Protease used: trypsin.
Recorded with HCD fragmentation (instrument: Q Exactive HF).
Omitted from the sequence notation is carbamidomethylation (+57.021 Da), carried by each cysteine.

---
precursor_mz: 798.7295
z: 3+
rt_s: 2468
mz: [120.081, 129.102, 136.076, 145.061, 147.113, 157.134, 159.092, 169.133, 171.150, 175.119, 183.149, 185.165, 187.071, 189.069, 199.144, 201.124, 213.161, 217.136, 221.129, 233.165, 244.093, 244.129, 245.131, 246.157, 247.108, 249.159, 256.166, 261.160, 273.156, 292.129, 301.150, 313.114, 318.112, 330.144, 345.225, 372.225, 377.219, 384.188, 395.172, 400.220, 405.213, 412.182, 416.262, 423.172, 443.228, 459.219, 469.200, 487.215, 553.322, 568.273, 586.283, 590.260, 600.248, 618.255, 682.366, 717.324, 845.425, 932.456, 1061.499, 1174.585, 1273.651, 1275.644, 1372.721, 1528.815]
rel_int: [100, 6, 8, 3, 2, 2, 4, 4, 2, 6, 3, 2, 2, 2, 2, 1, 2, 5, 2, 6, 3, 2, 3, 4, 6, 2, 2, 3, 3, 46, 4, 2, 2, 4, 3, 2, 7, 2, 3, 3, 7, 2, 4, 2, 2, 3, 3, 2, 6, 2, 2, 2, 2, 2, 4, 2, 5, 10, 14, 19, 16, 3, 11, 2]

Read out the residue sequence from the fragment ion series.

Precursor m/z = 798.7295, charge = 3+, neutral mass = 2393.167 Da.

y ladder, starting at 19.018 for water plus a proton, read from the C-terminus:
y1 175.119: +156.101 = R
y2 246.157: +71.038 = A
y3 345.225: +99.068 = V
y4 416.262: +71.037 = A
y5 553.322: +137.060 = H
y6 682.366: +129.044 = E
y7 845.425: +163.059 = Y
y8 932.456: +87.031 = S
y9 1061.499: +129.043 = E
y10 1174.585: +113.086 = L/I
y11 1273.651: +99.066 = V
y12 1372.721: +99.070 = V
y(n) 1528.815: +156.094 = a gap that may be R, or G + V (this step gives no order)
From: last y ion; to: whole peptide (MH+); difference: 865.36 = a stretch that the mass alone does not identify

b ladder as read from the N-terminus, with a proton (1.007) as the base:
b2 145.061: +144.054 = a gap that may be G + S (this step gives no order)
b3 292.129: +147.068 = F
b4 405.213: +113.084 = L/I

Given the precursor mass, the b ion at 405.213 and the y ion at 1528.815 break bonds that are 461.15 apart: a stretch that the mass alone does not identify

The steps fix {144.054}FL{461.15}{156.094}VVLESYEHAVAR, where a mass stands for residues that they leave open. Leu and Ile weigh the same, so both are written L.

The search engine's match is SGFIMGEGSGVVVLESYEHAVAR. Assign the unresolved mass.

144.054 Da is SG, whose residues add up to 144.053.
461.15 Da is MGEGS, whose residues add up to 461.158.
156.094 Da is GV, whose residues add up to 156.090.
The whole peptide comes to 2393.169 Da, against 2393.167 measured.

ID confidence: 0.99
What each peak is: 120.08 -> imm F, 136.08 -> imm Y, 145.06 -> b2, 171.15 -> internal-VV-CO, 175.12 -> y1, 185.17 -> internal-VL-CO, 187.07 -> internal-GE, 189.07 -> internal-MG, 199.14 -> internal-VV, 213.16 -> internal-VL, 217.14 -> internal-IM-CO, 233.17 -> internal-FI-CO, 244.09 -> internal-GEG, 244.13 -> internal-SGV, 245.13 -> internal-IM, 246.16 -> y2, 256.17 -> internal-GVV, 261.16 -> internal-FI, 292.13 -> b3, 301.15 -> internal-GSGV, 318.11 -> internal-MGE, 345.23 -> y3, 377.22 -> a4, 405.21 -> b4, 416.26 -> y4, 553.32 -> y5, 682.37 -> y6, 845.43 -> y7, 932.46 -> y8, 1061.50 -> y9, 1174.59 -> y10, 1273.65 -> y11, 1372.72 -> y12, 1528.82 -> y14